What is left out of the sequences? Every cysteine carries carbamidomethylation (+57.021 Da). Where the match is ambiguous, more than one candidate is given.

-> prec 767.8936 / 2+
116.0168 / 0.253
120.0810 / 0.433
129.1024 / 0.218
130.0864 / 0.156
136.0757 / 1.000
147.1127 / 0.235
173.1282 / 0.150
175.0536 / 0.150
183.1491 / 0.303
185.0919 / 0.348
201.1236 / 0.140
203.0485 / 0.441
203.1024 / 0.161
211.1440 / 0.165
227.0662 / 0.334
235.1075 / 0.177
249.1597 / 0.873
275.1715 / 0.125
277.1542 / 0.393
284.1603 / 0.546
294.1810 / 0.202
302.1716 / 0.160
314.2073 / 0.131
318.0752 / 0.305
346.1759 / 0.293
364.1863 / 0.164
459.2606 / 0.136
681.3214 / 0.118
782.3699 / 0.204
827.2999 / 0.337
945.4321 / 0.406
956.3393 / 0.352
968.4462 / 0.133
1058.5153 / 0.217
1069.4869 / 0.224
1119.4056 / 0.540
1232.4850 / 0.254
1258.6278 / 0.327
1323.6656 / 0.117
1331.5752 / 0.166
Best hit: YISLIYTNYEAGK
Confidence: 0.99
Other possibilities: -
Elemental formula: C72H107N15O22; Calculated mass: 1533.7715 Da; Error: +0.7 ppm; Matched intensity: 46%; Cleavages seen: 8 of 12; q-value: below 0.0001; Protein: Glutathione S-transferase P (GSTP1, P09211); Order taken from the database: Y1-I2, N8-E10, A11-G12
Explained peaks: 129.1024 y1-H2O, 130.0864 y1-NH3, 136.0757 Y immonium, 147.1127 y1, 173.1282 int IS-CO, 201.1236 int IS, 249.1597 a2, 275.1715 y3, 277.1542 b2, 314.2073 int ISL, 346.1759 b3-H2O, 364.1863 b3, 459.2606 b4-H2O, 681.3214 y6, 782.3699 y7, 945.4321 y8, 1058.5153 y9, 1258.6278 y11

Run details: Source organism: Homo sapiens. Frozen tumor tissue digested with trypsin; label-free nanoLC-MS/MS on Ultimate 3000 RSLC with EASY-Spray C18 50 cm column coupled to Q Exactive Plus, data-dependent top-15 HCD acquisition. Sample conditions: material: tumor tissue; clinical group: papillary craniopharyngioma. Digested with trypsin. Spectra were recorded on Q Exactive Plus using HCD fragmentation.